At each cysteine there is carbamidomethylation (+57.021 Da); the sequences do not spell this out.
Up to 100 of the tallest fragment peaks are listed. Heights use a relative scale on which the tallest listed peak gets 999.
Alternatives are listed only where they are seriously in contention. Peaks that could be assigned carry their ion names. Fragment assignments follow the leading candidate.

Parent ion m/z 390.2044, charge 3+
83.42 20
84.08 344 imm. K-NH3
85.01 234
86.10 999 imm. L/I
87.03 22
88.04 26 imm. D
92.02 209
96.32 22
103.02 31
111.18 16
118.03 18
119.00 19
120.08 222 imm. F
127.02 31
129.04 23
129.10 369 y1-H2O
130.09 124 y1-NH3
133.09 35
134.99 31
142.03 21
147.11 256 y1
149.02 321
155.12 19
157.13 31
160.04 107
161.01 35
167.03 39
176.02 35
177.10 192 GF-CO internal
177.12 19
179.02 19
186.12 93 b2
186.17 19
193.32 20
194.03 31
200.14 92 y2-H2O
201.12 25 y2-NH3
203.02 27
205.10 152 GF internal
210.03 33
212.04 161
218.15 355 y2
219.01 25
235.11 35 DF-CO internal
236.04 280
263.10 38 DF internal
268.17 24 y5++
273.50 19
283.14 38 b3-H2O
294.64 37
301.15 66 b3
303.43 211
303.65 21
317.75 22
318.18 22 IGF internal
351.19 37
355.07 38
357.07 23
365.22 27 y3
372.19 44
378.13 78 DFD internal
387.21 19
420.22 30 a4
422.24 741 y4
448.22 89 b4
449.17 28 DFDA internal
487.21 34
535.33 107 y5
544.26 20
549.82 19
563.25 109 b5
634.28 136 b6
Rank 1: GKDFDAIGFAK
Confidence: 0.99
Elemental formula: C54H81N13O16 | Calculated mass: 1167.5924 Da | Error: -0.9 ppm | Explained intensity: 66% | Backbone bonds with an ion: 9 of 10 | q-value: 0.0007 | Protein: ADP/ATP translocase (Dvir\GJ15782, B4M9X6) | Location: 2-12 | Organism: Drosophila virilis | Precursor neutral mass: 1167.591 Da | Order not shown by the fragments: G1-K2

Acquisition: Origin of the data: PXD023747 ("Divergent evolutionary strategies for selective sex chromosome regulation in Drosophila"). The biological material was derived from Drosophila virilis. Sample details: treatment: FLAG pull-down of MSL2vir-FLAG; extract: anti-FLAG affinity purification, on-bead tryptic digest. The proteins were cleaved with trypsin. The instrument in this experiment was Q Exactive HF; ions were fragmented by HCD.